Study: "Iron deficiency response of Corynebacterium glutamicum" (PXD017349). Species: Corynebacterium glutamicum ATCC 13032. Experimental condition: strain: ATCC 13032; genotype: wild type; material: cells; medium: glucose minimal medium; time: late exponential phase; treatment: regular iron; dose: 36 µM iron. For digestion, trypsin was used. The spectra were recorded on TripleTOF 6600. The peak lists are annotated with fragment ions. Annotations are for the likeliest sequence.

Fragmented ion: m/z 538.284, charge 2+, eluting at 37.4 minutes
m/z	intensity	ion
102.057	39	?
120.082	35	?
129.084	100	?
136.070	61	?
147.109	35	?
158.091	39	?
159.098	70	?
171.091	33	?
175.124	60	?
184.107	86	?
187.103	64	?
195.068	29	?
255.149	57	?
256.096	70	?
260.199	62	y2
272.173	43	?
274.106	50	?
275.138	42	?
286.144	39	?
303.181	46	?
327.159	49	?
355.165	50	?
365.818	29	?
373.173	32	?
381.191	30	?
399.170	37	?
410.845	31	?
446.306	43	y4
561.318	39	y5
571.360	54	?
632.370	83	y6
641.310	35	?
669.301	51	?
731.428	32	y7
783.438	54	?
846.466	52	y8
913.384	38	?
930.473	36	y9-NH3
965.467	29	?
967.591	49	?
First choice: AGTDVADSVLK (99%)
Mods: none
Elemental formula: C45H78N12O18
Observed mass: 1074.553 Da
Residues whose order the peaks leave open: A1-T3, S8-V9, L10-K11